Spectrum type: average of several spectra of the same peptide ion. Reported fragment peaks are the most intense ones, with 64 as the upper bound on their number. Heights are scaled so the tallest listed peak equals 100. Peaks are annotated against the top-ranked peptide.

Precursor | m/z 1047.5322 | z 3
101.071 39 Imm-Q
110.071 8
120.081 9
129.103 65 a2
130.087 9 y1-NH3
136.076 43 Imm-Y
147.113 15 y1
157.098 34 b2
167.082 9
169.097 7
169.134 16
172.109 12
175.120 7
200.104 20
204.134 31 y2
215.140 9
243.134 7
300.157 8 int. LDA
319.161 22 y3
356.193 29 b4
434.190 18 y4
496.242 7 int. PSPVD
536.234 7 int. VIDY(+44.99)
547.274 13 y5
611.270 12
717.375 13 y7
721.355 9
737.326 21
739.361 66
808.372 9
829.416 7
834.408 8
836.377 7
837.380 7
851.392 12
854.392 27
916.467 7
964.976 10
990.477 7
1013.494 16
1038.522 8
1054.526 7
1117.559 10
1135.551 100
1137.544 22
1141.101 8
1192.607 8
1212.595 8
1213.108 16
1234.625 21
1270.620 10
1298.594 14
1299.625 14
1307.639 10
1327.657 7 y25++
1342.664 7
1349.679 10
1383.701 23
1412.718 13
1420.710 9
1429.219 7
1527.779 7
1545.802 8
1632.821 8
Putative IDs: {"GVQAMLDAVIDY(+44.99)LPSPVDVPAINGILDDGK": 0.90}
Molecular formula: C138H222N34O47S; Theoretical neutral mass: 3139.5747 Da; Explained intensity: 35%; From protein: Elongation factor G (fusA, P0A6M8); Location: 274-303

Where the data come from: Sample origin: Escherichia coli. Ions fragmented via HCD.